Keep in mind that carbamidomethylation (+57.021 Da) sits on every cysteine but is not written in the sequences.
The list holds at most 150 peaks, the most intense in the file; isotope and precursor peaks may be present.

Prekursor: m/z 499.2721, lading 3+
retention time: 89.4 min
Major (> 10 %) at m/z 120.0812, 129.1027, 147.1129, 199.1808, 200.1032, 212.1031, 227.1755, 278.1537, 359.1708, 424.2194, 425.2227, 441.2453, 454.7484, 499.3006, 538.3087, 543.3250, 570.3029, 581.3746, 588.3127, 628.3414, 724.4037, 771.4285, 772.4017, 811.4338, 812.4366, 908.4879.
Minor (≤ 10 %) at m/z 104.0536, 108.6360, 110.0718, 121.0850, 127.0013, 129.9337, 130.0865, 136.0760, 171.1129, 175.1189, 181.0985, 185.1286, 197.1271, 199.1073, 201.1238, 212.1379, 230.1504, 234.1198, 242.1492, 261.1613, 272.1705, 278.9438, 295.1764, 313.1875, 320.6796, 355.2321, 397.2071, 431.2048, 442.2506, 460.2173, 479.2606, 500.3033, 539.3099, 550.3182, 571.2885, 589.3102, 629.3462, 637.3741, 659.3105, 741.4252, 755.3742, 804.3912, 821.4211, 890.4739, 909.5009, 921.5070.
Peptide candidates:
1) KTPNFPSSVLFMK, probability 0.99
PTMs: none
Molecular formula: C70H110N16O18S
Calculated monoisotopic mass: 1494.7905 Da
Matched intensity: 66%
Measured neutral mass: 1494.794 Da
Order not fixed by the main ion series: K1-T2, P3-N4
Peaks accounted for:
- immonium M, 104.05
- immonium F, 120.08
- immonium F M+1, 121.09
- y1-H2O, 129.10
- y1-NH3, 130.09
- y1, 147.11
- internal TP-CO, 171.11
- internal TP-H2O, 181.10
- internal TP, 199.11
- internal PN, 212.10
- b2-H2O, 212.14
- b2, 230.15
- internal LF, 261.16
- y2, 278.15
- internal PNF, 359.17
- b4-NH3, 424.22
- y3, 425.22
- b4, 441.25
- b4 M+1, 442.25
- y8^2, 454.75
- internal TPNF, 460.22
- y4, 538.31
- y4 M+1, 539.31
- b5-H2O, 570.30
- b5-NH3, 571.29
- b5, 588.31
- y5, 637.37
- y6, 724.40
- b7-NH3, 755.37
- b7, 772.40
- y7, 811.43
- y7 M+1, 812.44
- y8-H2O, 890.47
- y8, 908.49

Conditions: Sample organism: Mus musculus. The sample: strain: EMT6; tumor type: breast cancer; extract: membrane-enriched fraction. Proteolytic enzyme: trypsin. Mass spectrometer Q Exactive, fragmentation HCD.